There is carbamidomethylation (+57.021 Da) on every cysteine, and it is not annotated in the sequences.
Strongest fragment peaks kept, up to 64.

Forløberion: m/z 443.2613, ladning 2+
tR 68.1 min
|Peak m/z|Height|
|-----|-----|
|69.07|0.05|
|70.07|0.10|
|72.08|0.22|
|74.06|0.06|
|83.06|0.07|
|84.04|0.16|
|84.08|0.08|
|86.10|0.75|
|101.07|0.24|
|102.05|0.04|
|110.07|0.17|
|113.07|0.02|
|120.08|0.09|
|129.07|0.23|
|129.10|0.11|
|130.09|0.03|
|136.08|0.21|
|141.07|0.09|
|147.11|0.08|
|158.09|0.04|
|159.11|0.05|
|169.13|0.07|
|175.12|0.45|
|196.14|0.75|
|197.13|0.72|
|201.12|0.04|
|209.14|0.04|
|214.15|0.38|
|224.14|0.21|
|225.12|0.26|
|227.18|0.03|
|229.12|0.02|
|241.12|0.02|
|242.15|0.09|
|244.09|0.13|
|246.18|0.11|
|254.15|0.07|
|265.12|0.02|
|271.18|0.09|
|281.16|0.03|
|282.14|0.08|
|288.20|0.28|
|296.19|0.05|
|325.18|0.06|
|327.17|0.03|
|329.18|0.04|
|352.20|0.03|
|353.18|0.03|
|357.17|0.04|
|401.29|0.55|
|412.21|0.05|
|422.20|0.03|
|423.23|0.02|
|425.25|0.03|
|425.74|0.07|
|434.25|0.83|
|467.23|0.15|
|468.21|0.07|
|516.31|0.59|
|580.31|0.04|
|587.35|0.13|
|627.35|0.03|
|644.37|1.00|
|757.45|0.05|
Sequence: QLGADILR
Match confidence: very strong, 99%
Modifications: none
Calculated mass: 884.5080 Da
Backbone bonds with an ion: 7 of 7
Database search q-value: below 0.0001
Protein: Isoleucine--tRNA ligase (ileS, A0ABM5LW45)
Residues: 611-618
Species: Bacillus atrophaeus
Stretches of unproven order: none
Annotated peaks: 175.12 -> y1; 288.20 -> y2; 401.29 -> y3; 516.31 -> y4; 587.35 -> y5; 644.37 -> y6; 757.45 -> y7; 242.15 -> b2; 158.09 -> y1-NH3; 627.35 -> y6-NH3; 224.14 -> b2-H2O; 225.12 -> b2-NH3; 281.16 -> b3-H2O; 282.14 -> b3-NH3; 352.20 -> b4-H2O; 353.18 -> b4-NH3; 467.23 -> b5-H2O; 468.21 -> b5-NH3; 580.31 -> b6-H2O; 101.07 -> a1; 214.15 -> a2; 271.18 -> a3; 434.25 -> parent-H2O 2+; 129.07 -> int. GA; 201.12 -> int. DI-CO; 227.18 -> int. IL; 229.12 -> int. DI; 244.09 -> int. GAD; 84.04 -> immonium Q-NH3; 86.10 -> immonium L/I

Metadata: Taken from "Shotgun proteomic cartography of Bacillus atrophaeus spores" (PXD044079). Taxonomy: Bacillus atrophaeus ATCC 9372. The sample: strain: ATCC 9372; material: spores; extract: SDS-PAGE single band, trypsin digest. The proteins had been digested by trypsin. What were the spectra measured on? Q Exactive HF.